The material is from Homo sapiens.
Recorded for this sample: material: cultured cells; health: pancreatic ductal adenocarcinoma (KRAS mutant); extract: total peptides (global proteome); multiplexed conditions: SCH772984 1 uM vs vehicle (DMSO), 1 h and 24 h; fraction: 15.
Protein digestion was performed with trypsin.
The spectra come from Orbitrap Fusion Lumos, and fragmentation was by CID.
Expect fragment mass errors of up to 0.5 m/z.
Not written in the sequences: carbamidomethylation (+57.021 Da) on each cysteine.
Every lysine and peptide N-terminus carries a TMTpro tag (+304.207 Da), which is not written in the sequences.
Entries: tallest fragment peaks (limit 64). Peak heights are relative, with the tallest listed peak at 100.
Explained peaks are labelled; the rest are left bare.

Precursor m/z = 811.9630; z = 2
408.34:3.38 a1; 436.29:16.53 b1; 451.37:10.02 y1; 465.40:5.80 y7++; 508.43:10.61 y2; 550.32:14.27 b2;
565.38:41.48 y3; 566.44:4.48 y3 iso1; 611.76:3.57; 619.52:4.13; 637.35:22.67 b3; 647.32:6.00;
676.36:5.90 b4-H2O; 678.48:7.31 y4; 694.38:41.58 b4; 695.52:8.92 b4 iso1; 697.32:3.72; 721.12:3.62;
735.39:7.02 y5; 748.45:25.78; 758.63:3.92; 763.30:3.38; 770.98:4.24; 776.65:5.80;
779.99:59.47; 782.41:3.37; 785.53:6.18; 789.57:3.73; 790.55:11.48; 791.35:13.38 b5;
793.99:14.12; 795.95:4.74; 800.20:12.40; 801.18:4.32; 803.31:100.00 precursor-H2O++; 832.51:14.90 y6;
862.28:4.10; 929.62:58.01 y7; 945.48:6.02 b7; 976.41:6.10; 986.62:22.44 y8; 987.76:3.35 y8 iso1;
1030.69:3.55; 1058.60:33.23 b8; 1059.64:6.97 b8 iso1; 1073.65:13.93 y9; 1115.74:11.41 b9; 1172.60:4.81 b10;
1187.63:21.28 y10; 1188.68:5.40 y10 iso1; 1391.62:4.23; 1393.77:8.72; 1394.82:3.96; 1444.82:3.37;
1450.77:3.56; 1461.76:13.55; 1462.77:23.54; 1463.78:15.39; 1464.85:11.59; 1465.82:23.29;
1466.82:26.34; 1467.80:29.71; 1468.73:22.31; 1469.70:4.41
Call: MNSGPPGLGGK
Est. probability: 0.99
PTMs: only the fixed ones
Molecular formula: C58[13C]14H121N15[15N]4O20S
Precursor error: +0.5 ppm
Matched intensity: 57%
Cleavages seen: 10 of 10
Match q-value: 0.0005
Protein: Ribosome biogenesis regulatory protein homolog (RRS1, Q15050)
Position in protein: 342-352
Neutral mass: 1621.911 Da
Residues whose order the peaks leave open: none